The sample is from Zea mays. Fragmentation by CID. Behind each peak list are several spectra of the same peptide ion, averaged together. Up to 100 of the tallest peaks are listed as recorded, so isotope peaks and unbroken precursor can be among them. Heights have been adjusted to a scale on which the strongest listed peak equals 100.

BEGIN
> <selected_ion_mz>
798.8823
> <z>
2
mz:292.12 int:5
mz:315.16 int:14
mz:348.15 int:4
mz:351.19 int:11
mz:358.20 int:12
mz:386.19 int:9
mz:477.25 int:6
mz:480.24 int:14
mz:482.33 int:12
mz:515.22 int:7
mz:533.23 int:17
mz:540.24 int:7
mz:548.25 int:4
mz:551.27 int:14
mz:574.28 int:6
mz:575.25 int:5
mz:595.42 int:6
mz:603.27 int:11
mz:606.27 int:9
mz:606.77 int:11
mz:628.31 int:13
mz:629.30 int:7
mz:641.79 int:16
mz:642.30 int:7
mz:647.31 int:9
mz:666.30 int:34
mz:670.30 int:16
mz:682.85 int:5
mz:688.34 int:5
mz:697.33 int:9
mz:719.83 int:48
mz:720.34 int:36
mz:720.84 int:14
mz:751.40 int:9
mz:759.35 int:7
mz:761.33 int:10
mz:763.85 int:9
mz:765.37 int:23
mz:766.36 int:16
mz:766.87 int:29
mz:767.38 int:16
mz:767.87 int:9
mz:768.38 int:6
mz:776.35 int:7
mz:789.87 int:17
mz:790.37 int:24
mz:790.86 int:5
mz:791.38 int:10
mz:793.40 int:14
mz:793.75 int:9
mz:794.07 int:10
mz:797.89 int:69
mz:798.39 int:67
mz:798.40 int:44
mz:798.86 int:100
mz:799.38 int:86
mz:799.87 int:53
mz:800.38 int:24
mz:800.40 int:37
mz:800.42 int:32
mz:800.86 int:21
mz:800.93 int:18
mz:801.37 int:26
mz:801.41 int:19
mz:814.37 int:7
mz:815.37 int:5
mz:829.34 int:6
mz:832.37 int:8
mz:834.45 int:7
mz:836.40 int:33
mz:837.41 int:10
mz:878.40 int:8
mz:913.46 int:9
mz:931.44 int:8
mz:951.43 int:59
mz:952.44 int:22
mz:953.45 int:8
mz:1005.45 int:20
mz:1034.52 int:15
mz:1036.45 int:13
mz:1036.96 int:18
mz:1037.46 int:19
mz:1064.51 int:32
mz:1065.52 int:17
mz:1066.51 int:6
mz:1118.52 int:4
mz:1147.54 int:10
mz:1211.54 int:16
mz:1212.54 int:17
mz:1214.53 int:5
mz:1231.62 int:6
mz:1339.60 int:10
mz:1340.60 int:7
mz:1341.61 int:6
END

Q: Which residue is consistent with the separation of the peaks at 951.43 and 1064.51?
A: Measured gap 113.08 versus residue mass 113.08: a match to leucine or isoleucine (L/I).

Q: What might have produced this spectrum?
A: ASVGAM[Oxidation]LDAVDAEFGK (99%)

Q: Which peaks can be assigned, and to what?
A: 315.16: b4; 348.15: int AEF; 351.19: y3; 358.20: a5; 386.19: b5; 480.24: y4; 515.22: b6-H2O; 533.23: b6; 551.27: y5; 574.28: y11-CH4SO++; 606.27: y11++; 606.77: y11++ M+1; 628.31: b7-H2O; 641.79: y12++; 642.30: y12++ M+1; 666.30: y6; 670.30: y13++; 697.33: b8-CH4SO; 719.83: y14++; 720.34: y14++ M+1; 720.84: y14++ M+2; 761.33: b8; 765.37: y7; 766.36: y7 M+1; 766.87: precursor-CH4SO++; 767.38: precursor-CH4SO++ M+1; 767.87: precursor-CH4SO++ M+2; 768.38: b9-CH4SO; 789.87: precursor-H2O++; 790.37: precursor-NH3++; 790.86: precursor-NH3++ M+1; 798.86: precursor++; 814.37: b9-H2O; 815.37: b9-H2O M+1; 832.37: b9; 836.40: y8; 837.41: y8 M+1; 931.44: b10; 951.43: y9; 952.44: y9 M+1; 953.45: y9 M+2; 1064.51: y10; 1065.52: y10 M+1; 1066.51: y10 M+2; 1147.54: y11-CH4SO; 1211.54: y11; 1212.54: y11 M+1; 1339.60: y13; 1340.60: y13 M+1; 1341.61: y13 M+2

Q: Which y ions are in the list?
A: y3, y4, y5, y6, y7, y8, y9, y10, y11, y12, y13 and y14.

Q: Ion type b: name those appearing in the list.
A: b4, b5, b6, b8, b9 and b10.

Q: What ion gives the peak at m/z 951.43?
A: m/z 951.43 is y9: the last 9 residues (DAVDAEFGK), charge 1+.